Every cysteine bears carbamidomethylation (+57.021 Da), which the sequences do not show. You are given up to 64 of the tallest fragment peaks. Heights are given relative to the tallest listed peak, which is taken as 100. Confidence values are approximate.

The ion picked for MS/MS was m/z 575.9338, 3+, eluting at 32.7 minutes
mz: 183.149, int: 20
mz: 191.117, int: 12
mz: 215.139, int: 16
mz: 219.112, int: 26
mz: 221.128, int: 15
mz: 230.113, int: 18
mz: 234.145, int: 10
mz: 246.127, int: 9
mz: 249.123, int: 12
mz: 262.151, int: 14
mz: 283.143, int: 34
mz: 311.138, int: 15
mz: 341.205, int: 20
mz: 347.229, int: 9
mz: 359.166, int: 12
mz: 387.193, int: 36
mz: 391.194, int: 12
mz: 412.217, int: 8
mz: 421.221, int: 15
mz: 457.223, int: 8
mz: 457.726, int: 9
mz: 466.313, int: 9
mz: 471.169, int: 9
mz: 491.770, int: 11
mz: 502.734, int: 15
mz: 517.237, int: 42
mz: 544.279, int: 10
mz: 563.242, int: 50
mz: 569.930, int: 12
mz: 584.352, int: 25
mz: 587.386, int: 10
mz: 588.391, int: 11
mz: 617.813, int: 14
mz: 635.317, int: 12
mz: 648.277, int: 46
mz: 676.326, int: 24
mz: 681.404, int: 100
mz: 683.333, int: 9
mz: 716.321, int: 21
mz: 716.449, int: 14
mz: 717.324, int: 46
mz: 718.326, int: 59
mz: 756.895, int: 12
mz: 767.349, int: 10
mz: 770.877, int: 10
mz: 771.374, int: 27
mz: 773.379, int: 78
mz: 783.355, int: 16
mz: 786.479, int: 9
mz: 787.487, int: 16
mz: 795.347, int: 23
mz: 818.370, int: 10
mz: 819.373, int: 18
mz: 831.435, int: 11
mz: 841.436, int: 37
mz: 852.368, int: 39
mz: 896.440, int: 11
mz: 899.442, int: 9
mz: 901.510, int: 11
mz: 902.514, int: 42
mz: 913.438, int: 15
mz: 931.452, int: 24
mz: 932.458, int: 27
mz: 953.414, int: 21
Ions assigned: {"y2": 262.15, "y7++": 387.19, "y3": 391.19, "y9-H2O++": 457.22, "y9-H2O++ isotope": 457.73, "b5": 517.24, "y5": 563.24, "parent-H2O+++": 569.93, "b6": 648.28, "y6": 676.33, "a7": 767.35, "y7": 773.38, "b7": 795.35, "b8": 852.37, "y9-H2O": 913.44, "y9": 931.45, "y9 isotope": 932.46, "b9": 953.41}
Proposed peptides: {"RASSDMFGTPIGDESR": "99%"}
PTMs: none | Molecular formula: C70H112N22O27S | Precursor mass error: +0.4 ppm | Explained intensity: 36% | Bonds covered: 9 of 15 | Source protein: Putative RNA polymerase II transcription factor (CTHT_0043170, G0SAR0) | Location: 375-390 | Order not fixed by the main ion series: R1-D5, G12-D13, S15-R16

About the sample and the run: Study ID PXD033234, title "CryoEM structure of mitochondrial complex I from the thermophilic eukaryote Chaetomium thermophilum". Sample origin: Thermochaetoides thermophila. Purified complex I reduced with TCEP, alkylated with IAA, digested on S-Trap, C18 desalted; nanoLC on 50 cm C18 column, 45 min gradient, Orbitrap Fusion Lumos data-dependent HCD. Sample details: material: purified mitochondrial complex I. Digestion of the proteins employed trypsin. Mass spectrometer Orbitrap Fusion Lumos, fragmentation HCD.